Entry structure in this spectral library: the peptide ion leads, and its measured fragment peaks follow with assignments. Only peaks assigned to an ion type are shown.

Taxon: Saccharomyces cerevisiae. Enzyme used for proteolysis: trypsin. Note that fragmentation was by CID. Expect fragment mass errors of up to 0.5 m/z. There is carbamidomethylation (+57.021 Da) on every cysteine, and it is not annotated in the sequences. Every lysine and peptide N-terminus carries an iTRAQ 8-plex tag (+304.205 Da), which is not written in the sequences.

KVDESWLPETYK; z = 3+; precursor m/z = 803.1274
add_peak(734.07, 100) "b7++"
add_peak(941.38, 50) "y5+"
add_peak(677.36, 29) "b6++"
add_peak(942.41, 22) "y5+ 13C"
add_peak(476.26, 10) "b3++"
add_peak(847.06, 6) "b9++"
add_peak(715.34, 6) "y3+"
add_peak(540.99, 6) "b4++"
add_peak(451.20, 6) "y1+"
add_peak(614.47, 5) "y2+"
add_peak(1054.59, 4) "y6+"
add_peak(897.64, 4) "b10++"
add_peak(668.39, 4) "b6-H2O++"
add_peak(1466.86, 4) "b7+"
add_peak(1456.70, 4) "y9+"
add_peak(1467.67, 3) "b7+ 13C"
add_peak(471.23, 3) "y5++"
add_peak(970.01, 2) "b11-H2O++"
add_peak(1457.69, 2) "y9+ 13C"
add_peak(1327.63, 2) "y8+"
add_peak(716.47, 1) "y3+ 13C"
Chance of being right: 0.99

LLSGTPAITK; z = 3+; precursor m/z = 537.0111
add_peak(579.88, 100) "b9++"
add_peak(451.18, 57) "y1+"
add_peak(529.31, 48) "b8++"
add_peak(552.31, 46) "y2+"
add_peak(530.97, 32) "parent-H2O+++"
add_peak(417.22, 29) "y5++"
add_peak(472.80, 23) "b7++"
add_peak(776.37, 18) "b5+"
add_peak(570.88, 10) "b9-H2O++"
add_peak(665.31, 7) "y3+"
add_peak(944.43, 5) "b7+"
add_peak(520.28, 5) "b8-H2O++"
add_peak(452.20, 5) "y1+ 13C"
add_peak(333.11, 4) "y3++"
add_peak(553.45, 3) "y2+ 13C"
add_peak(428.25, 2) "b6-H2O++"
add_peak(945.41, 1) "b7+ 13C"
Chance of being right: 0.99

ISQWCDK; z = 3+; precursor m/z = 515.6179
add_peak(490.26, 100) "b5++"
add_peak(566.19, 69) "y2+"
add_peak(363.65, 40) "y3++"
add_peak(633.43, 34) "b3+"
add_peak(456.64, 33) "y4++"
add_peak(451.23, 24) "y1+"
add_peak(410.22, 23) "b4++"
add_peak(819.39, 21) "b4+"
add_peak(726.31, 15) "y3+"
add_peak(547.82, 15) "b6++"
add_peak(567.20, 7) "y2+ 13C"
add_peak(158.93, 4) "immonium W"
add_peak(820.51, 4) "b4+ 13C"
add_peak(452.12, 3) "y1+ 13C"
Chance of being right: 0.98